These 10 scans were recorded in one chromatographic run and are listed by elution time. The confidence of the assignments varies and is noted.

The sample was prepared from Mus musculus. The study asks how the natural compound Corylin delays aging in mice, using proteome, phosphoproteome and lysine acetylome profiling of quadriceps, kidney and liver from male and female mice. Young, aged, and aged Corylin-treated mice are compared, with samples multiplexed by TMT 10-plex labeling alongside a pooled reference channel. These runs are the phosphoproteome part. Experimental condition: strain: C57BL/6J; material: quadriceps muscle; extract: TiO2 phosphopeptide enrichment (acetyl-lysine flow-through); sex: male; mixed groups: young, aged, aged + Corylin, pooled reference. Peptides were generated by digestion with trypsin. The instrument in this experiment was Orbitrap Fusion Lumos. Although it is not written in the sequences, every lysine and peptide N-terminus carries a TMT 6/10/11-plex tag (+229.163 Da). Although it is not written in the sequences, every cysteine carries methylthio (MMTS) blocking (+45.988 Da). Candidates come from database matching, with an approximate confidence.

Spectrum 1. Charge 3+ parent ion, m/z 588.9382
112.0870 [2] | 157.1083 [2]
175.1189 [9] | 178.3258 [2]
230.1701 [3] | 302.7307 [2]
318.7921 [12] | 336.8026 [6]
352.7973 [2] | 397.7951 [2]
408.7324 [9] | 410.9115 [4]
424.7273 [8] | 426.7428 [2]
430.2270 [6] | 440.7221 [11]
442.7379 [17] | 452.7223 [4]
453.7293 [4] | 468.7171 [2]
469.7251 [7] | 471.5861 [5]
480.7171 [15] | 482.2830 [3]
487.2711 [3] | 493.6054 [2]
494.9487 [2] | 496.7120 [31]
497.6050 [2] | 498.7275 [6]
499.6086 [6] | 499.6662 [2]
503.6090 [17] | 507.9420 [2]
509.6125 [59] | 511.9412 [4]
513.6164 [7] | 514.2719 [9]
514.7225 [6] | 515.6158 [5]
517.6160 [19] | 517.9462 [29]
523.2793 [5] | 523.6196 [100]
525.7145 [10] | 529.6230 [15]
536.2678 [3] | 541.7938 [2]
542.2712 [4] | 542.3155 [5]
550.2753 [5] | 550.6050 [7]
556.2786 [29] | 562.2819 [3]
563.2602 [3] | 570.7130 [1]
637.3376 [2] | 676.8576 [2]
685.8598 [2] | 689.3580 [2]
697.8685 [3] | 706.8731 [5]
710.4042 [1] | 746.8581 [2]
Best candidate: TS(ph)SSERVS(ph)PGGRR 0.45 or TSS(ph)SERVS(ph)PGGRR 0.30 or T(ph)SSSERVS(ph)PGGRR 0.10
Too few site-determining ions to place the modification firmly.
Protein's organism: Mus musculus
Matched peaks, assuming the first:
y1	175.1189
y5	542.3155
y1-H2O	157.1083
y7-H3PO4	710.4042
y10-H3PO4²⁺	541.7938
b3-H3PO4	487.2711
b6-H3PO4²⁺	430.2270
b8-H3PO4²⁺	563.2602
b12-H3PO4²⁺	746.8581
parent-H3PO4³⁺	556.2786
imm R-NH3	112.0870
intact tag	230.1701

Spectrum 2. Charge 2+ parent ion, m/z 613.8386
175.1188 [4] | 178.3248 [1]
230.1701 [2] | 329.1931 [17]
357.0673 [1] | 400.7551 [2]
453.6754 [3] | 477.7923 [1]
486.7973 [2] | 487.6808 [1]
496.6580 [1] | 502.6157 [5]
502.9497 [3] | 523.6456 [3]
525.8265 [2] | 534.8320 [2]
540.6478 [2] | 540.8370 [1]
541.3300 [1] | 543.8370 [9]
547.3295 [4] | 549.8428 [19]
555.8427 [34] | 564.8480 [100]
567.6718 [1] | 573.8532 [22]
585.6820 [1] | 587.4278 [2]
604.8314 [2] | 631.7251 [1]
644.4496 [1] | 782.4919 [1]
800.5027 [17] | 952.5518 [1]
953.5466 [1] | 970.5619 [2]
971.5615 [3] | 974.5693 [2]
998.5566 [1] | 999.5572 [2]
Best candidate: KGSS(ph)PGR 0.90 or KGS(ph)SPGR 0.05
Too few site-determining ions to place the modification firmly.
Matched intensity: 53%
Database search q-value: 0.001
Protein's organism: Mus musculus
Order not shown by the fragments: S3-S4, P5-G6
Matched peaks, assuming the first:
y1	175.1188
y3	329.1931
b1	587.4278
b2	644.4496
b4-H3PO4	800.5027
b4-H3PO4²⁺	400.7551
b6-H3PO4²⁺	477.7923
parent-H3PO4²⁺	564.8480
parent-H2O²⁺	604.8314
intact tag	230.1701

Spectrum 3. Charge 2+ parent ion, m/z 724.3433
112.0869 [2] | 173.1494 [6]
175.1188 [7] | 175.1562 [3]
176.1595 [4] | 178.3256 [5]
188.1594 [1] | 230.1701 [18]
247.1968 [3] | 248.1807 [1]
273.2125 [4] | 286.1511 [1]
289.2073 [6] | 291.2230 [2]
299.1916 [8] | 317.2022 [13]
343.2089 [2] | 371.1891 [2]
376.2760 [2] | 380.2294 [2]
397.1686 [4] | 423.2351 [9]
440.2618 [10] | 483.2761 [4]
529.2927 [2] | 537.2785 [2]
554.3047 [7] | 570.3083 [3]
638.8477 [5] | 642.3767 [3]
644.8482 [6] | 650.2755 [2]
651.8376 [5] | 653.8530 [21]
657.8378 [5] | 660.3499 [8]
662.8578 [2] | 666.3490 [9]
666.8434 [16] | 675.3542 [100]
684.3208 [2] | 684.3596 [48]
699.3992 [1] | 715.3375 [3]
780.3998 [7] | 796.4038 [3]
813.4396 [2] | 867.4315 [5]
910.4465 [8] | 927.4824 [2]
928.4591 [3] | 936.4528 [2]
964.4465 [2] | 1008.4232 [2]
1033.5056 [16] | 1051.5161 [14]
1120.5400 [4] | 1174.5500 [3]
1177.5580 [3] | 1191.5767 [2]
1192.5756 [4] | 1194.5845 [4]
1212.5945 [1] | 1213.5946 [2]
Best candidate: S(ph)PSSPENPPAR 0.95
Matched intensity: 50%
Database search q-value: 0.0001
Protein's organism: Mus musculus
Order not shown by the fragments: P2-S3, P5-E6, P9-A10
Matched peaks:
y1	175.1188
y3	343.2089
y4	440.2618
y5	554.3047
y7	780.3998
y8	867.4315
y10	1051.5161
b1	397.1686
b7	1008.4232
y4-NH3	423.2351
y5-NH3	537.2785
y9-H2O	936.4528
y10-H2O	1033.5056
b3-H3PO4	483.2761
b4-H3PO4	570.3083
b4-H2O	650.2755
b6-H3PO4	796.4038
b7-H3PO4	910.4465
parent-H3PO4²⁺	675.3542
parent-H2O²⁺	715.3375
imm R-NH3	112.0869
intact tag	230.1701

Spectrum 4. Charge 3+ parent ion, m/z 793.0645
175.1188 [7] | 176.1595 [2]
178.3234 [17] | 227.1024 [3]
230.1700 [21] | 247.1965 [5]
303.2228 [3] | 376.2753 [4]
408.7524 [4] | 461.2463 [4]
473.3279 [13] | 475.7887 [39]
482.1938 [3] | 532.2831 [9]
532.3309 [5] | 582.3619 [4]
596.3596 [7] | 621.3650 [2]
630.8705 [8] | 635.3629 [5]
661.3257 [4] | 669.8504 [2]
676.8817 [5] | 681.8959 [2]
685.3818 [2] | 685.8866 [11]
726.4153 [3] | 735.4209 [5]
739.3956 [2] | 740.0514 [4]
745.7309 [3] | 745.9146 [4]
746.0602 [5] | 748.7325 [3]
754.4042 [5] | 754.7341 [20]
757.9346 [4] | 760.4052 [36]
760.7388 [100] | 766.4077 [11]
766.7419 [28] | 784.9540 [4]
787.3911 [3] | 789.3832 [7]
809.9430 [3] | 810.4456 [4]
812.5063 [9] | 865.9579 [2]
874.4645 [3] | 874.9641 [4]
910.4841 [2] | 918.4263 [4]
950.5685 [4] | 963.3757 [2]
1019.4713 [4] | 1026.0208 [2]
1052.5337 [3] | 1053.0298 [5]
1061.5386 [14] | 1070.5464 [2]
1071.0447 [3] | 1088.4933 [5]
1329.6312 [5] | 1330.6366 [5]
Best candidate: FKTDLQS(ph)TEQEAGGTAR 0.98
Matched intensity: 37%
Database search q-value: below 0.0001
Protein's organism: Mus musculus
Order not shown by the fragments: F1-D4, G13-A16
Matched peaks:
y1	175.1188
y5	461.2463
y6	532.2831
y7	661.3257
y8	789.3832
y9	918.4263
y10	1019.4713
b4	950.5685
b4²⁺	475.7887
b5²⁺	532.3309
b6²⁺	596.3596
y11-H3PO4	1088.4933
y13-H3PO4	1329.6312
b7-H3PO4²⁺	630.8705
b9-H3PO4²⁺	745.9146
b10-H3PO4²⁺	809.9430
b11-H3PO4²⁺	874.4645
parent-H3PO4³⁺	760.4052
parent-NH3³⁺	787.3911
intact tag	230.1700
b10-H3PO4²⁺ 13C	810.4456
b11-H3PO4²⁺ 13C	874.9641
y13-H3PO4 13C	1330.6366

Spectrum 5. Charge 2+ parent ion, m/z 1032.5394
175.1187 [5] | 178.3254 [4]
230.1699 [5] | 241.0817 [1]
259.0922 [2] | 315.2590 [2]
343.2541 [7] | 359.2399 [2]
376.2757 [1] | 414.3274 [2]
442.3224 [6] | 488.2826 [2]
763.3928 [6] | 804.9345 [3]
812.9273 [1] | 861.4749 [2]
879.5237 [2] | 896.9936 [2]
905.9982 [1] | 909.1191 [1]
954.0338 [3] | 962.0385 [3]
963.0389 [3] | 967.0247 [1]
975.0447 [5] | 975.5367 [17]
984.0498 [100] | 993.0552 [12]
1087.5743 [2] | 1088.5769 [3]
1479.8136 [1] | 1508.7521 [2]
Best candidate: LVPS(ph)RDQTLQEELAR 0.90
Matched intensity: 17%
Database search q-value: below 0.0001
Protein's organism: Mus musculus
Order not shown by the fragments: P3-D6, Q7-E11, L13-A14
Matched peaks:
y1	175.1187
y3	359.2399
y4	488.2826
y9	1087.5743
b1	343.2541
b2	442.3224
b6-H3PO4	879.5237
a1	315.2590
a2	414.3274
intact tag	230.1699

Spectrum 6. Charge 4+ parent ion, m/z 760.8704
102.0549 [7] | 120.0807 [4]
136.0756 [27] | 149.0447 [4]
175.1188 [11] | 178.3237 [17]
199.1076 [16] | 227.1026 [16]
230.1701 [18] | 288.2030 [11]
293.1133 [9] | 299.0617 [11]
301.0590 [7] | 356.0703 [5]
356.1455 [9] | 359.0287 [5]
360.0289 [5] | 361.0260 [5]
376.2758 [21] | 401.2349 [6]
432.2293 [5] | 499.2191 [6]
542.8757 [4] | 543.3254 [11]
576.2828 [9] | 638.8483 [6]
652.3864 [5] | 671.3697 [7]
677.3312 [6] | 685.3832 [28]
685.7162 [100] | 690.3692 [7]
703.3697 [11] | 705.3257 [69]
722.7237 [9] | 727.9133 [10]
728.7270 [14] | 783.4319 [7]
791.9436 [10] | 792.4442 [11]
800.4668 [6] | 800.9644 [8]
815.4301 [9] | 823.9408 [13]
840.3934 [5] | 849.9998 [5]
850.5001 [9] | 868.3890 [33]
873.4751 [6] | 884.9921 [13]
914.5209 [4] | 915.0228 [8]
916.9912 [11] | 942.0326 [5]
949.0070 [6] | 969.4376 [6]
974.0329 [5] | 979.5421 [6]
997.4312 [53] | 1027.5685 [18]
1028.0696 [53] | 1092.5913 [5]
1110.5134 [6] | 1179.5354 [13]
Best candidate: SDSGEYELSVQIENM(ox)KDT(ph)ATIR 0.50 or SDSGEYELSVQIENM(ox)KDTAT(ph)IR 0.50
Too few site-determining ions to place the modification firmly.
Protein's organism: Mus musculus
Matched peaks, assuming the first:
y1	175.1188
y2	288.2030
b2	432.2293
b4	576.2828
b5	705.3257
b6	868.3890
b7	997.4312
b8	1110.5134
y5-H3PO4	543.3254
y9-H3PO4²⁺	638.8483
y10-H3PO4²⁺	703.3697
y12-H3PO4²⁺	823.9408
y13-H3PO4²⁺	873.4751
y14-H3PO4²⁺	916.9912
b9-H2O	1179.5354
a5	677.3312
a6	840.3934
a7	969.4376
imm E	102.0549
imm Y	136.0756
intact tag	230.1701

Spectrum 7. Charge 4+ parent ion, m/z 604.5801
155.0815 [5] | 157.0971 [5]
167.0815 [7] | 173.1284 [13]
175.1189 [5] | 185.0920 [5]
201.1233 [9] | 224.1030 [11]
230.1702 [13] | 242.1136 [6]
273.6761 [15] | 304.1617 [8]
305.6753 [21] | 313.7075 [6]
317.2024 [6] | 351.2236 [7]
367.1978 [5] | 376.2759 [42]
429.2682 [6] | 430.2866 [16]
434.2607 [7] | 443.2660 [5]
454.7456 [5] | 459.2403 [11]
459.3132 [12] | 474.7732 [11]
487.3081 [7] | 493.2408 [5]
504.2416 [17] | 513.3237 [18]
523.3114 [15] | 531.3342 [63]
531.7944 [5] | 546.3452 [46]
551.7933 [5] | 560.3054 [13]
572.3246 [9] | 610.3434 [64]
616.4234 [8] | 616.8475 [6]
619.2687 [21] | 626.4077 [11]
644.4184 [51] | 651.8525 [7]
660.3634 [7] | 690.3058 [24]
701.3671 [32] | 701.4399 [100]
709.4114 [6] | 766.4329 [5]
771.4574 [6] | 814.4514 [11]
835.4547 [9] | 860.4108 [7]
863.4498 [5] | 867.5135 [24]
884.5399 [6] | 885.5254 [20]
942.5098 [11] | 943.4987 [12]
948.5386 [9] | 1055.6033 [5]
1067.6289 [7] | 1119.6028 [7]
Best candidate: SLTLGPSLSLGNIS(ph)GVSM(ox)K 0.99
Matched intensity: 73%
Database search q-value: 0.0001
Protein's organism: Mus musculus
Order not shown by the fragments: P6-S7, L8-S14
Matched peaks:
y1	376.2759
y2	523.3114
y3	610.3434
y3²⁺	305.6753
y4	709.4114
y5	766.4329
b1	317.2024
b2	430.2866
b3	531.3342
b4	644.4184
b5	701.4399
b7	885.5254
y2-CH4SO	459.3132
y3-CH4SO	546.3452
y3-CH4SO²⁺	273.6761
y6-H3PO4	835.4547
y7-H3PO4	948.5386
y7-H3PO4²⁺	474.7732
y8-H3PO4²⁺	531.7944
y9-H3PO4	1119.6028
y9-H3PO4²⁺	560.3054
y10-H3PO4²⁺	616.8475
y11-H3PO4²⁺	660.3634
b3-H2O	513.3237
b4-H2O	626.4077
b7-H2O	867.5135
b9-H2O	1067.6289
a4	616.4234
internal GP	155.0815
internal GV	157.0971
internal PS-H2O	167.0815
internal SL-CO	173.1284
internal PS	185.0920
internal SL	201.1233
internal GPS-H2O	224.1030
internal GPS	242.1136
intact tag	230.1702
Likely also present: NDLQLQVQAEADGLADAEER [z=4] - y1 175.1189, y2 304.1617, b2 459.2403, y4 504.2416, b3 572.3246, y5 619.2687, y6 690.3058, y8 860.4108

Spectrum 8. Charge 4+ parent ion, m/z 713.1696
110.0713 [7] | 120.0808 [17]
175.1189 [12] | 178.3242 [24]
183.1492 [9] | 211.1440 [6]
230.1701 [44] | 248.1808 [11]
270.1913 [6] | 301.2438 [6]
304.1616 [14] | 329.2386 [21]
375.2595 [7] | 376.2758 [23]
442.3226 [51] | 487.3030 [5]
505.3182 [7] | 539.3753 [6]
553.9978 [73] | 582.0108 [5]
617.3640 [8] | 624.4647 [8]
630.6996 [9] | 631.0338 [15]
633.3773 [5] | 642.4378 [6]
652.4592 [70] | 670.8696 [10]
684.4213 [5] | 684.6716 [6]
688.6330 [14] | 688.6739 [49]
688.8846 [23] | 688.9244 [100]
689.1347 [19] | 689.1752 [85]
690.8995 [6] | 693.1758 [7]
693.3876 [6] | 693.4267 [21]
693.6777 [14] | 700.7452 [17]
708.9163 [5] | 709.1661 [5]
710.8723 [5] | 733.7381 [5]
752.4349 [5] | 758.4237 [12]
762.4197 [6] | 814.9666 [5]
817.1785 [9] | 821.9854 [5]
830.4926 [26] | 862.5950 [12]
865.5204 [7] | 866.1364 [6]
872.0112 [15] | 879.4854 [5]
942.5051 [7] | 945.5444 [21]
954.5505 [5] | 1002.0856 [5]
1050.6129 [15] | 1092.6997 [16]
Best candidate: VLPLPIFT(ph)PTKVGASKEER 0.95
Matched intensity: 66%
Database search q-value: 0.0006
Order not shown by the fragments: P5-I6, F7-T8, P9-E17
Matched peaks:
y1	175.1189
y2	304.1616
y11²⁺	830.4926
y11³⁺	553.9978
b1	329.2386
b2	442.3226
b3	539.3753
b4	652.4592
b6	862.5950
y11-NH3²⁺	821.9854
y12-H3PO4²⁺	872.0112
y13-H3PO4²⁺	945.5444
y14-H3PO4²⁺	1002.0856
y15-H3PO4²⁺	1050.6129
b8-H3PO4	1092.6997
a1	301.2438
a4	624.4647
parent-H3PO4⁴⁺	688.6739
parent-NH3⁴⁺	708.9163
internal LP-CO	183.1492
internal LP	211.1440
imm F	120.0808
intact tag	230.1701
parent-H3PO4⁴⁺ 13C	688.9244
parent-H3PO4⁴⁺ 13C2	689.1752
parent-NH3⁴⁺ 13C	709.1661

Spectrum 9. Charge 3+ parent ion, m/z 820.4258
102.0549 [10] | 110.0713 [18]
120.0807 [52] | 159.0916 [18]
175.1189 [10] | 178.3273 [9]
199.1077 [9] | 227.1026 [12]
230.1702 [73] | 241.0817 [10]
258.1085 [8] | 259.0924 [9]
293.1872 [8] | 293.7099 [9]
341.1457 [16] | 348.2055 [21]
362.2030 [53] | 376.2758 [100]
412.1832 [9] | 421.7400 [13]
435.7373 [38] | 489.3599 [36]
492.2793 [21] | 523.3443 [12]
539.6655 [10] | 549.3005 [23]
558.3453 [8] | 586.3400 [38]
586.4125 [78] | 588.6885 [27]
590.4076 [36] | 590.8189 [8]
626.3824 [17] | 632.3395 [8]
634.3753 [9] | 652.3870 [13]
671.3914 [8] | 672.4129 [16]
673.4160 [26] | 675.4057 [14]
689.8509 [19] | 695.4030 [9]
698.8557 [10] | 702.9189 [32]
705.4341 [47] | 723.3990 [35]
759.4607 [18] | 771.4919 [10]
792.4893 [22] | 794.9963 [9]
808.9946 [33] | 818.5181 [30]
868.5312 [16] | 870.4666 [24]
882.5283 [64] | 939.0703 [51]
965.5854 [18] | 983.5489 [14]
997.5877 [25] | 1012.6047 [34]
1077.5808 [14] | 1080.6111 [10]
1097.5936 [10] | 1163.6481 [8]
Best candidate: LNEHFLNT(ph)TDFLDTIK 0.80 or LNEHFLNTT(ph)DFLDTIK 0.20
Too few site-determining ions to place the modification firmly.
Protein's organism: Mus musculus
Matched peaks, assuming the first:
y1	376.2758
y2	489.3599
y3	590.4076
y4	705.4341
y5	818.5181
y6	965.5854
y7	1080.6111
b3	586.3400
b4	723.3990
b4²⁺	362.2030
b5	870.4666
b5²⁺	435.7373
b6	983.5489
b6²⁺	492.2793
b7	1097.5936
b7²⁺	549.3005
y8-H2O	1163.6481
b8-H3PO4²⁺	590.8189
b10-H3PO4²⁺	698.8557
a3	558.3453
a4	695.4030
imm E	102.0549
imm H	110.0713
imm F	120.0807
intact tag	230.1702

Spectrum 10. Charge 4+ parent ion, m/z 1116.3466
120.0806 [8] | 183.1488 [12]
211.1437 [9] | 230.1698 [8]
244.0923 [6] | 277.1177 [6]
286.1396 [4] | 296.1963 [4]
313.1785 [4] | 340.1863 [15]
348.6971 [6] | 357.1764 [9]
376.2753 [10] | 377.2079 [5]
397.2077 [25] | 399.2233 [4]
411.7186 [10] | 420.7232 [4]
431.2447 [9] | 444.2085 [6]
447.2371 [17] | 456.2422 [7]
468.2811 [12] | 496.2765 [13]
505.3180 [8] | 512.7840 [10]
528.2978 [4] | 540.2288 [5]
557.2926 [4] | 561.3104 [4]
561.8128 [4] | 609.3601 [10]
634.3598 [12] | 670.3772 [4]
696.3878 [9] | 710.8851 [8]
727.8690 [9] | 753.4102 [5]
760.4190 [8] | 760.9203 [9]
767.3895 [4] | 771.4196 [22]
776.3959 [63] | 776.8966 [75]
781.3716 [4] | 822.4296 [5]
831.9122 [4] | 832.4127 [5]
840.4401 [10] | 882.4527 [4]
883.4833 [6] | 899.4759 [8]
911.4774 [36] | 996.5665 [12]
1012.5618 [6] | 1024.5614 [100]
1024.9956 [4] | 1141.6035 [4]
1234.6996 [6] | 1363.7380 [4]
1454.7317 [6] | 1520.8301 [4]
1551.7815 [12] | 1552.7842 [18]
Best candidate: GSGPPAGSALPIEGVILSLQDLIGYFEPPSEELQHEEK 0.90
Matched intensity: 83%
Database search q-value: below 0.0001
Protein's organism: Mus musculus
Order not shown by the fragments: G1-G3, P5-A6, P11-I12, G14-E27, P29-E31
Matched peaks:
y1	376.2753
y2	505.3180
y3	634.3598
y4	771.4196
y5	899.4759
y6	1012.5618
y7	1141.6035
y10	1454.7317
y10²⁺	727.8690
y11	1551.7815
y11²⁺	776.3959
b3	431.2447
b4	528.2978
b6	696.3878
b7	753.4102
b8	840.4401
b9	911.4774
b10	1024.5614
b12	1234.6996
b13	1363.7380
y4-H2O²⁺	377.2079
y5-NH3	882.4527
y11-H2O²⁺	767.3895
y12-H2O²⁺	831.9122
b8-H2O	822.4296
a9	883.4833
a10	996.5665
internal LP-CO	183.1488
internal LP	211.1437
internal QD	244.0923
internal FE	277.1177
internal EGV	286.1396
internal PIE	340.1863
internal LQD	357.1764
internal PIEG	397.2077
internal IEGV	399.2233
internal SLQD	444.2085
internal PIEGV	496.2765
internal PPSEE	540.2288
internal PIEGVI	609.3601
imm F	120.0806
intact tag	230.1698
y11²⁺ 13C	776.8966
y12-H2O²⁺ 13C	832.4127
y11 13C	1552.7842